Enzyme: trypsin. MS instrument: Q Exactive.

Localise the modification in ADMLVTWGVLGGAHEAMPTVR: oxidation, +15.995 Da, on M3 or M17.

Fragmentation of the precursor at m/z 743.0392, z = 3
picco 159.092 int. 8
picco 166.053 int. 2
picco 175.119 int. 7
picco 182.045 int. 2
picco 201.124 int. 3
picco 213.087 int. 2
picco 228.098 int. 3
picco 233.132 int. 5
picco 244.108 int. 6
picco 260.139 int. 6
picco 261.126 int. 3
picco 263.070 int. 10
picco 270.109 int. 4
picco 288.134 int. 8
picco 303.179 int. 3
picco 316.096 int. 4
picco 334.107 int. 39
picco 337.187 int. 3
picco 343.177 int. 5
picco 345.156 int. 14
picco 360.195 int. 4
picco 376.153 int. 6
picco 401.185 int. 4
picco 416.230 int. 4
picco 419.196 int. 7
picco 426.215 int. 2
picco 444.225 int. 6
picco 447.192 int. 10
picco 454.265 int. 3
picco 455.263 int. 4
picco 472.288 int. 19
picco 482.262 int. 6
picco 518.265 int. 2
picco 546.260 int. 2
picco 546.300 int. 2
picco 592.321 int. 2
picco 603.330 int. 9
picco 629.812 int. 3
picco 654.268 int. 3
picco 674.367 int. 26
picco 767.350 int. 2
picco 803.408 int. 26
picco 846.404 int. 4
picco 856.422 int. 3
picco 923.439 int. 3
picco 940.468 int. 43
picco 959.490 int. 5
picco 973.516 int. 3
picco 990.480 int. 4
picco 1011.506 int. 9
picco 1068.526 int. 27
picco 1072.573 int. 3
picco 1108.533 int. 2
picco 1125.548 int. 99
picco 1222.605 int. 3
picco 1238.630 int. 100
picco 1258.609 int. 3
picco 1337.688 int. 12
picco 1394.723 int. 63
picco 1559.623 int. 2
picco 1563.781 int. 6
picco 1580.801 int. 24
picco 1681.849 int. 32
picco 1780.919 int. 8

There is a fit between y11 at 1125.548, y12 at 1238.630 and y14 at 1394.723 and M3, and none between y11 at 1125.548, y12 at 1238.630 and y14 at 1394.723 and M17. M3 is the modified position, so the peptide reads ADM[Oxidation]LVTWGVLGGAHEAMPTVR.

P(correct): 99%
Labelled peaks:
m/z 159.092: W immonium
m/z 175.119: y1
m/z 201.124: internal-VT
m/z 233.132: internal-M[Oxidation]L-CO
m/z 244.108: internal-WG
m/z 260.139: internal-TW-CO
m/z 261.126: internal-M[Oxidation]L
m/z 263.070: internal-DM[Oxidation]
m/z 270.109: b3-CH4SO
m/z 288.134: internal-TW
m/z 316.096: b3-H2O
m/z 334.107: b3
m/z 343.177: internal-WGV
m/z 345.156: internal-TWG
m/z 360.195: internal-M[Oxidation]LV
m/z 376.153: internal-DM[Oxidation]L
m/z 401.185: internal-AMPT
m/z 419.196: a4
m/z 444.225: internal-VTWG
m/z 447.192: b4
m/z 455.263: y4-NH3
m/z 472.288: y4
m/z 482.262: b5-CH4SO
m/z 518.265: a5
m/z 546.260: b5
m/z 603.330: y5
m/z 674.367: y6
m/z 803.408: y7
m/z 923.439: y8-NH3
m/z 940.468: y8
m/z 1011.506: y9
m/z 1068.526: y10
m/z 1125.548: y11
m/z 1238.630: y12
m/z 1337.688: y13
m/z 1394.723: y14
m/z 1563.781: y15-NH3
m/z 1580.801: y15
m/z 1681.849: y16
m/z 1780.919: y17